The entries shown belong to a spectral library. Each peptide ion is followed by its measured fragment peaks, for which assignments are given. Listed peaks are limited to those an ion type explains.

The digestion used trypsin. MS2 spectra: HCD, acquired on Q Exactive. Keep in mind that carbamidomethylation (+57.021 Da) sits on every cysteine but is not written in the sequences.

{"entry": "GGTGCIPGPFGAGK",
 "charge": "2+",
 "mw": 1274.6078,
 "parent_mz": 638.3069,
 "peaks": [[120.080, 235, "imm(F)"], [129.102, 207, "y1-18"], [147.112, 77, "y1"], [187.107, 104, "y2-17"], [204.133, 70, "y2"], [216.096, 55, "b3"], [255.108, 60, "b4-18"], [332.191, 54, "y4"], [415.137, 113, "b5-18"], [433.148, 68, "b5"], [527.260, 60, "internal PGPFGA"], [528.217, 111, "b6-18"], [576.314, 69, "y6"], [633.334, 105, "y7"], [730.384, 999, "y8"], [843.467, 94, "y9"]]}
Conf.: 99%

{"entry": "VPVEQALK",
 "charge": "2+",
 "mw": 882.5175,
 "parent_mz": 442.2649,
 "peaks": [[70.066, 638, "imm(P)"], [72.081, 498, "imm(V)"], [84.045, 42, "imm(E-18)"], [84.081, 82, "imm(K-17)"], [86.097, 176, "imm(L/I)"], [101.071, 29, "imm(Q)"], [102.055, 33, "imm(E)"], [129.102, 123, "y1-18"], [130.086, 110, "y1-17"], [147.112, 158, "y1"], [169.133, 242, "a2"], [197.127, 163, "b2"], [201.122, 326, "internal VE-28"], [211.107, 34, "internal VE-18"], [229.117, 51, "internal VE"], [260.197, 13, "y2"], [326.170, 18, "internal PVE"], [331.232, 14, "y3"], [384.219, 13, "y7-17^2"], [392.729, 999, "y7^2"], [459.289, 13, "y4"], [525.266, 60, "internal PVEQA"], [570.324, 15, "y5-18"], [588.332, 172, "y5"], [638.346, 31, "internal PVEQAL"], [687.398, 214, "y6"], [784.450, 144, "y7"]]}
Conf.: 99%

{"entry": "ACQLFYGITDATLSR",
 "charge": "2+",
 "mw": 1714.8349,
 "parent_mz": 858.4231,
 "peaks": [[120.080, 163, "imm(F)"], [136.075, 127, "imm(Y)"], [175.118, 145, "y1"], [201.122, 105, "internal LS"], [204.079, 66, "a2"], [214.154, 67, "internal QL-28"], [232.074, 293, "b2"], [242.149, 119, "internal QL"], [262.150, 76, "y2"], [289.095, 132, "internal CQ"], [360.132, 535, "b3"], [375.236, 55, "y3"], [389.216, 62, "internal QLF"], [402.178, 93, "internal CQL"], [445.221, 94, "a4"], [473.215, 295, "b4"], [476.282, 69, "y4"], [547.319, 207, "y5"], [620.280, 132, "b5"], [662.345, 113, "y6"], [678.854, 99, "y12^2"], [733.878, 73, "y13-18^2"], [763.391, 399, "y7"], [783.340, 69, "b6"], [876.475, 158, "y8"], [933.495, 999, "y9"], [1096.557, 987, "y10"], [1243.626, 715, "y11"], [1356.708, 317, "y12"], [1484.768, 90, "y13"]]}
Conf.: 99%